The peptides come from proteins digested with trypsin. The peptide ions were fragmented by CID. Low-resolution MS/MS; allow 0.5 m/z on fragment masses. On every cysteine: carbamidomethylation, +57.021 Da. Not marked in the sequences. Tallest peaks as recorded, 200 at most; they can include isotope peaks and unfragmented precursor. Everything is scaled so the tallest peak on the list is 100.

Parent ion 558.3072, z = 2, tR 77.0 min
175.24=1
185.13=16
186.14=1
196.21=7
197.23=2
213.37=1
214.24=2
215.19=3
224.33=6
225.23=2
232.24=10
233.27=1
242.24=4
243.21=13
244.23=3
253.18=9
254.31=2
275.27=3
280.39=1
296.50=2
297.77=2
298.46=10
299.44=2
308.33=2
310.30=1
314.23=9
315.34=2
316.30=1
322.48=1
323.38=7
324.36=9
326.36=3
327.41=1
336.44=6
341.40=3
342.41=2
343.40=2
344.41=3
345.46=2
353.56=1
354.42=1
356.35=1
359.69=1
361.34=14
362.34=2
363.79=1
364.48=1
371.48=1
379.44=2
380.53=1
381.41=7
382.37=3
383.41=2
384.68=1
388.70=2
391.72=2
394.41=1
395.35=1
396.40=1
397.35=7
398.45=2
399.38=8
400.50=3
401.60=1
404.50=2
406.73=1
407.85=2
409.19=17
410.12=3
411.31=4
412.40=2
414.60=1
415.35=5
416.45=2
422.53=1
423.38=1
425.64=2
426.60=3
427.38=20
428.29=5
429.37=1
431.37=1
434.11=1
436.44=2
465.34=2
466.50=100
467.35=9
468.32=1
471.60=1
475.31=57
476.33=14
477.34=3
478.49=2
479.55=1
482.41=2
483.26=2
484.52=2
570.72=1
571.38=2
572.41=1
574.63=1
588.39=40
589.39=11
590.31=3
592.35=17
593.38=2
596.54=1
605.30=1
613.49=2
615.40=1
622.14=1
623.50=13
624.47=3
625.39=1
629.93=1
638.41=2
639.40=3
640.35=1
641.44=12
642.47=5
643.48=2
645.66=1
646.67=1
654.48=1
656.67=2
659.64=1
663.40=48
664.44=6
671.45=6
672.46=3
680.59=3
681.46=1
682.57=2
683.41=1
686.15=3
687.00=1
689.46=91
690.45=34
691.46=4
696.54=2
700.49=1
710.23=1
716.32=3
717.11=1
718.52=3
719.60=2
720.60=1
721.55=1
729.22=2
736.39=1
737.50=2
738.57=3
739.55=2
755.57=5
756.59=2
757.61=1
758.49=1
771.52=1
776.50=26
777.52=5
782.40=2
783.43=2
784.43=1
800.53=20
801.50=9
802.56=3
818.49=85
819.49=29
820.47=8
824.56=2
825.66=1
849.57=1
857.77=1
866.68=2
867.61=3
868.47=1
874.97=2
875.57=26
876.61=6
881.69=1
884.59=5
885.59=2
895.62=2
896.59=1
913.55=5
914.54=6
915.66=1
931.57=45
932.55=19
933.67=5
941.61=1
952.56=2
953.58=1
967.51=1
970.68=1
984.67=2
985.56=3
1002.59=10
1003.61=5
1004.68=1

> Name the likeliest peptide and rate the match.
IAIETLNEGR (99%)

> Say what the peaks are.
185.13 (b2), 215.19 (y2-17), 232.24 (y2), 298.46 (b3), 361.34 (y3), 362.34 (y3 M+1), 399.38 (a4), 427.38 (b4), 428.29 (b4 M+1), 466.50 (y8(2+)), 475.31 (y4), 476.33 (y4 M+1), 588.39 (y5), 589.39 (y5 M+1), 623.50 (b6-18), 624.47 (b6-18 M+1), 641.44 (b6), 642.47 (b6 M+1), 671.45 (y6-18), 689.46 (y6), 690.45 (y6 M+1), 738.57 (b7-17), 755.57 (b7), 756.59 (b7 M+1), 800.53 (y7-18), 801.50 (y7-18 M+1), 818.49 (y7), 819.49 (y7 M+1), 867.61 (b8-17), 868.47 (b8-17 M+1), 884.59 (b8), 885.59 (b8 M+1), 914.54 (y8-17), 915.66 (y8-17 M+1), 931.57 (y8), 932.55 (y8 M+1), 985.56 (y9-17), 1002.59 (y9), 1003.61 (y9 M+1)

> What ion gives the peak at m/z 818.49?
The m/z 818.49 peak is y7, meaning the last 7 residues (ETLNEGR), charge 1+.

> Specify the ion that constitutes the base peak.
The identity of the m/z 466.50 peak is y8(2+): the last 8 residues (IETLNEGR), charge 2+.

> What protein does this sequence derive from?
Short/branched chain specific acyl-CoA dehydrogenase, mitochondrial (AZI85_09590, A0A150WE35, Bdellovibrio bacteriovorus), residues 242 to 251 (other genes whose proteins hold it: 3).

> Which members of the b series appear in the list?
b2, b3, b4, b6, b7 and b8.